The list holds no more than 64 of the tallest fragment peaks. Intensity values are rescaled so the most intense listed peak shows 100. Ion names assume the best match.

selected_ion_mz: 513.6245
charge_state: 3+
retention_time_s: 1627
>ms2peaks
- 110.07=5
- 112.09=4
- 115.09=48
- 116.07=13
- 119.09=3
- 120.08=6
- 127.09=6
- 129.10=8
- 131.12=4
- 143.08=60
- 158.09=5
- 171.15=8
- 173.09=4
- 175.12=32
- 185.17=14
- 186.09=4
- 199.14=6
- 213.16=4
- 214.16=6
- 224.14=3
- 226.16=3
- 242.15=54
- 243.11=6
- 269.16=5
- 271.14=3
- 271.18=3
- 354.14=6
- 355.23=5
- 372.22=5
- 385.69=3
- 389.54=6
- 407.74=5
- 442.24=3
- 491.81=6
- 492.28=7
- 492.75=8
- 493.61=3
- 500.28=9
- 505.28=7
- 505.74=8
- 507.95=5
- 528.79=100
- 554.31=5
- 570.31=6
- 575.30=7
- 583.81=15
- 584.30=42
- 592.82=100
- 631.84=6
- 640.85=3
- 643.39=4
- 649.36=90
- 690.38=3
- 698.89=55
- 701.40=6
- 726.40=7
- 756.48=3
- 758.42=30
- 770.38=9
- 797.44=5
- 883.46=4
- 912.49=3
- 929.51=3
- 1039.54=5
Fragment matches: 175.12 -> y1 +R; 372.22 -> y7^2; 407.74 -> y8^2 +A; 500.28 -> y10^2 +GQ; 528.79 -> y11^2 +G; 592.82 -> y12^2 +Q; 649.36 -> y13^2 +I; 698.89 -> y14^2 +V; 143.08 -> b1 +[Carbamyl]-V; 242.15 -> b2 +V; 355.23 -> b3 +I; 158.09 -> y1-NH3; 570.31 -> y5-NH3; 726.40 -> y7-NH3; 797.44 -> y8-NH3; 1039.54 -> y11-NH3; 584.30 -> y12-NH3^2; 640.85 -> y13-NH3^2; 690.38 -> y14-NH3^2; 224.14 -> b2-H2O; 115.09 -> a1; 214.16 -> a2; 507.95 -> p-NH3^3; 185.17 -> internal VI-CO; 186.09 -> internal QG; 213.16 -> internal VI; 243.11 -> internal QGG; 271.14 -> internal GVN; 112.09 -> immonium R-NH3
Possible peptides: {"[Carbamyl]-VVIQGGQAGVNAARR": "85%"}
PTMs: carbamylation on the N-terminus | Share of listed intensity explained: 75% | Cleavages seen: 8 of 14 | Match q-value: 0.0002 | Source protein: ATP citrate lyase, alpha subunit (aclA, A0A0S4KLD0)

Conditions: Sample from Candidatus Nitrospira inopinata. The protease here was trypsin. Fragmentation: HCD; instrument: Q Exactive HF.